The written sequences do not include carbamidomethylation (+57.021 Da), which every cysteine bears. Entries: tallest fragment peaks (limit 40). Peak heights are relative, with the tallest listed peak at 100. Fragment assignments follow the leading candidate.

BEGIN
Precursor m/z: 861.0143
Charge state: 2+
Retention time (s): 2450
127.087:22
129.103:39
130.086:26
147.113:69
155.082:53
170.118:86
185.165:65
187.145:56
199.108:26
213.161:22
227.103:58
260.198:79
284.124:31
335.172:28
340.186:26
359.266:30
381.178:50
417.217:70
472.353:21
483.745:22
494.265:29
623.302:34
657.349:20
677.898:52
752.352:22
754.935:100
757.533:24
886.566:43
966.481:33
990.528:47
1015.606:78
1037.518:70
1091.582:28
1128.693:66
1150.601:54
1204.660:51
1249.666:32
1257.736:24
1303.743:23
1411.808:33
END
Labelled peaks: 147.113 -> y1 +K, 260.198 -> y2 +L, 359.266 -> y3 +V, 472.353 -> y4 +L, 886.566 -> y7 +EK(+86.04)A, 1015.606 -> y8 +E, 1128.693 -> y9 +L, 1257.736 -> y10 +E, 677.898 -> y11++ +P, 1411.808 -> y12 +G, 754.935 -> y13++ +P, 213.161 -> b2 +LV, 1249.666 -> b11, 129.103 -> y1-H2O, 130.086 -> y1-NH3, 185.165 -> a2, 127.087 -> int(PG-CO), 155.082 -> int(PG), 199.108 -> int(PE-CO), 227.103 -> int(PE), 284.124 -> int(GPE), 340.186 -> int(PEL), 381.178 -> int(PGPE), 494.265 -> int(PGPEL), 623.302 -> int(PGPELE)
Call: LVPGPELEEK(+86.04)ALVLK
Match probability: 0.90
Also possible: none found
Mods: hydroxyisobutyrylation on K10; Molecular formula: C80H137N17O24; Precursor error: +6.9 ppm; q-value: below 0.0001; Source protein: SRC kinase signaling inhibitor 1 (Srcin1, A0A571BG39); Residues: 754-768; Taxon: Mus musculus

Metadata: Sample origin: Mus musculus. Proteins were cut into peptides with trypsin. The peptide ions were fragmented by HCD; the mass spectrometer was Q Exactive Plus.